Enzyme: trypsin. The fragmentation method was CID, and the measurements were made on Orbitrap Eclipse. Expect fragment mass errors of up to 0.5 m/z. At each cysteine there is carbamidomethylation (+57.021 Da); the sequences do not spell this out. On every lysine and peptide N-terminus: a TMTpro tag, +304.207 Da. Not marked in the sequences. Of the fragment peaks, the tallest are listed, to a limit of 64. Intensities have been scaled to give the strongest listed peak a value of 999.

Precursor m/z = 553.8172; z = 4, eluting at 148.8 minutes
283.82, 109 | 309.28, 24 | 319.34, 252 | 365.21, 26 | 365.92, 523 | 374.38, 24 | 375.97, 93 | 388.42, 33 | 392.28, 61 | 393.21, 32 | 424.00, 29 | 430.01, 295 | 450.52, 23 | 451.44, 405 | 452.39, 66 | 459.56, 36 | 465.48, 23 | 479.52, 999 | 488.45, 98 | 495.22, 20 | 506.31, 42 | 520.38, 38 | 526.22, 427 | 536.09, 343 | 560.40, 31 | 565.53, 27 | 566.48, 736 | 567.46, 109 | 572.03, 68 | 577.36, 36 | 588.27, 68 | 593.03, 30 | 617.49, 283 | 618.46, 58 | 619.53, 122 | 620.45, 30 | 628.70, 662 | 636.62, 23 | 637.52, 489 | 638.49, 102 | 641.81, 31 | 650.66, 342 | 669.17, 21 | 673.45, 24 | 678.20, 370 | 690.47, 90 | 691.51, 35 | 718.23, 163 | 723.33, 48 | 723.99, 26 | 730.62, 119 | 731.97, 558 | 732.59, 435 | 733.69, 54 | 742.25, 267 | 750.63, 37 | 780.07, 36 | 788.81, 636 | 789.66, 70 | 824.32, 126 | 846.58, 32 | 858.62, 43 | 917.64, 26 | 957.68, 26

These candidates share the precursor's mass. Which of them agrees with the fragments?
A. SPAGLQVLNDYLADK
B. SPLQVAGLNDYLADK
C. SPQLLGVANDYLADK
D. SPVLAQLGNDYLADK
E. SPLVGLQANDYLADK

Option A, SPAGLQVLNDYLADK.

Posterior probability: 99%
Assigned peaks:
* 451.44 = y1
* 566.48 = y2
* 283.82 = y2²⁺
* 637.52 = y3
* 319.34 = y3²⁺
* 750.63 = y4
* 375.97 = y4²⁺
* 572.03 = y7²⁺
* 628.70 = y8²⁺
* 678.20 = y9²⁺
* 742.25 = y10²⁺
* 392.28 = b1
* 560.40 = b3
* 617.49 = b4
* 730.62 = b5
* 858.62 = b6
* 430.01 = b6²⁺
* 957.68 = b7
* 479.52 = b7²⁺
* 536.09 = b8²⁺
* 593.03 = b9²⁺
* 650.66 = b10²⁺
* 731.97 = b11²⁺
* 788.81 = b12²⁺
* 824.32 = b13²⁺
* 619.53 = y3-H2O or y8-H2O²⁺
* 452.39 = y1 isotope
* 567.46 = y2 isotope
* 618.46 = b4 isotope
* 638.49 = y3 isotope